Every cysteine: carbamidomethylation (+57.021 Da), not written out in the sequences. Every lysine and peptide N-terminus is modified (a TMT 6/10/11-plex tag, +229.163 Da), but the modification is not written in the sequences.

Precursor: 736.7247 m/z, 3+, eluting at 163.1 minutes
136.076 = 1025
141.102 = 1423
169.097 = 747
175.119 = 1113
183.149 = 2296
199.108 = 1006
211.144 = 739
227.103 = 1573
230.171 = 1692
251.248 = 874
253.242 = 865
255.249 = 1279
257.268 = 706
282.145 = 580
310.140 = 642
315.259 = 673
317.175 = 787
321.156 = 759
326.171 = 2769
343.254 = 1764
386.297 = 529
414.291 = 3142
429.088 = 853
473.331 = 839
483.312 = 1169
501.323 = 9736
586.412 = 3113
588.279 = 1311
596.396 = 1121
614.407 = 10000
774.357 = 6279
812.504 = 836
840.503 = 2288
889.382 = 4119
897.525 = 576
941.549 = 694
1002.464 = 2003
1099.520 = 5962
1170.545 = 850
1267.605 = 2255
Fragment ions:
imm(Y)	136.076
PA-CO internal	141.102
PA internal	169.097
y1	175.119
LP-CO internal	183.149
TP internal	199.108
LP internal	211.144
PE internal	227.103
cleaved tag	230.171
a1	315.259
y2-NH3	321.156
PID internal	326.171
b1	343.254
a2	386.297
b2	414.291
a3	473.331
b3-H2O	483.312
b3	501.323
a4	586.412
y4	588.279
b4-H2O	596.396
b4	614.407
y5	774.357
a6	812.504
b6	840.503
y6	889.382
b7	941.549
y7	1002.464
y8	1099.520
y10	1267.605
Call: LASLPETPAPIDWSYYR
Conf.: secure, 99%
Modified residues: only the fixed ones; Molecular formula: C101[13C]4H155N22[15N]O29; Monoisotopic mass: 2207.1466 Da; Cleavages seen: 12 of 16; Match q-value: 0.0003; From protein: ATP synthase subunit d, mitochondrial (A0A3Q2EHS2); Taxon: Cyprinodon variegatus; Neutral mass: 2207.152 Da; Order not shown by the fragments: P5-E6, P8-A9, S14-Y16

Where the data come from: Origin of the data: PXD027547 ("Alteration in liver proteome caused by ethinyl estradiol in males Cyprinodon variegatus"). The specimen is from Cyprinodon variegatus. Proteolysis: trypsin. Acquisition instrument: LTQ Orbitrap Elite.